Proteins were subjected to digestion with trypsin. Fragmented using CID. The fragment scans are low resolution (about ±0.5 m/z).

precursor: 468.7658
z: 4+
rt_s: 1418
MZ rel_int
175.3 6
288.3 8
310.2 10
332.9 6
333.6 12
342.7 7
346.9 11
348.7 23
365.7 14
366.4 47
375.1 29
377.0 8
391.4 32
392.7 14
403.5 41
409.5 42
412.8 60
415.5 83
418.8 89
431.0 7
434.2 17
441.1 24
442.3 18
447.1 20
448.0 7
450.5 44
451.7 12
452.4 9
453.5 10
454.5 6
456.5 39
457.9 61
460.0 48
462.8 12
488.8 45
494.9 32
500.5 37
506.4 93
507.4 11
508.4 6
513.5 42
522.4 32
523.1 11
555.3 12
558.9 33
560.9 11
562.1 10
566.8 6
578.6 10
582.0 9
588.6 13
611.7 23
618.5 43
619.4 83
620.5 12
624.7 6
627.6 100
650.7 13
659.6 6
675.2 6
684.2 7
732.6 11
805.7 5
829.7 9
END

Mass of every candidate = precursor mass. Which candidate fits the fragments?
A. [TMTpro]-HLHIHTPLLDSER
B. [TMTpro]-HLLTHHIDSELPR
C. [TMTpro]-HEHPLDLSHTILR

A. b and y ions with a match: 23 for A, 11 for B and 9 for C.

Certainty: 99%
Peak identities: 175.3 (y1) | 310.2 (y5^2) | 346.9 (b3^2) | 391.4 (y3) | 403.5 (b4^2) | 415.5 (y7^2) | 418.8 (b8^3) | 456.5 (b9^3) | 494.9 (b10^3) | 506.4 (y4) | 507.4 (y4 iso1) | 522.4 (b6^2) | 555.3 (b2) | 619.4 (y5) | 620.5 (y5 iso1) | 627.6 (b8^2) | 659.6 (y11^2) | 675.2 (b9-H2O^2) | 684.2 (b9^2) | 732.6 (y6 or b10-H2O^2) | 805.7 (b4) | 829.7 (y7)